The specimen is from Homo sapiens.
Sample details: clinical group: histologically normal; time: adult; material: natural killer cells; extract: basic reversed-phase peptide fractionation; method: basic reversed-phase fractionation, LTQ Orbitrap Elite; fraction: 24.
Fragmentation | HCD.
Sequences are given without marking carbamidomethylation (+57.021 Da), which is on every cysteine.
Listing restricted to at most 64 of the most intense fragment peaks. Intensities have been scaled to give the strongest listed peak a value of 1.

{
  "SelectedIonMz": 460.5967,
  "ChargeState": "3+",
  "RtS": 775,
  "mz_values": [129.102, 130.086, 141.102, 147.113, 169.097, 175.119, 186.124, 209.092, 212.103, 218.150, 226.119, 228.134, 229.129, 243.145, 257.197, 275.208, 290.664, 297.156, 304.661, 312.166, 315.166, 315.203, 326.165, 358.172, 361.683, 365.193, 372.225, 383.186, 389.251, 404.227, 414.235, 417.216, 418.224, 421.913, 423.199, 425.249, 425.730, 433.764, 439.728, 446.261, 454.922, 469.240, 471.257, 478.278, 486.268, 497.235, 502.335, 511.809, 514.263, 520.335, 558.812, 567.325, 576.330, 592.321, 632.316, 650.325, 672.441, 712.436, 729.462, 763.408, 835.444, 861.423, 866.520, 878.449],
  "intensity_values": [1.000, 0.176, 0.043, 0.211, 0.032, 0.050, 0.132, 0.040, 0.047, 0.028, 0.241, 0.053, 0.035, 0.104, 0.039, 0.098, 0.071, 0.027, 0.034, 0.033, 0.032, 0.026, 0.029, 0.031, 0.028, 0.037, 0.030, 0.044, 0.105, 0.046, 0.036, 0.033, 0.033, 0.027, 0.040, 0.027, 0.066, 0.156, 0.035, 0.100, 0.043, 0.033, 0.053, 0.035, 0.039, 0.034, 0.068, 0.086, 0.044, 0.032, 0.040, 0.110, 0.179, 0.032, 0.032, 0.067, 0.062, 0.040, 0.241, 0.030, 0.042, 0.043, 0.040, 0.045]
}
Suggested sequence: [Carbamyl]-GKEGVHGGLINKK, 99%
Modifications: carbamylation on the N-terminus
Elemental formula: C59H102N20O18
Monoisotopic mass: 1378.7681 Da
Mass error: +0.1 ppm
Cleavages seen: 10 of 12
Annotated peaks:
y1-H2O: 129.102
y1-NH3: 130.086
y1: 147.113
b2-NH3: 212.103
internal IN: 228.134
b2: 229.129
internal NK: 243.145
y2-H2O: 257.197
y2: 275.208
internal KEG-H2O: 297.156
internal KEG: 315.166
b6²⁺: 326.165
b3: 358.172
internal HGGL: 365.193
y3-NH3: 372.225
b8²⁺: 383.186
y3: 389.251
internal KEGV: 414.235
internal EGVH: 423.199
y8-NH3²⁺: 425.249
y8²⁺: 433.764
b9²⁺: 439.728
precursor-NH3³⁺: 454.922
a5: 486.268
b5-NH3: 497.235
y4: 502.335
y10²⁺: 511.809
b5: 514.263
y11-H2O²⁺: 567.325
y11²⁺: 576.330
y6: 672.441
y7-NH3: 712.436
y7: 729.462
b9-NH3: 861.423
y8: 866.520
b9: 878.449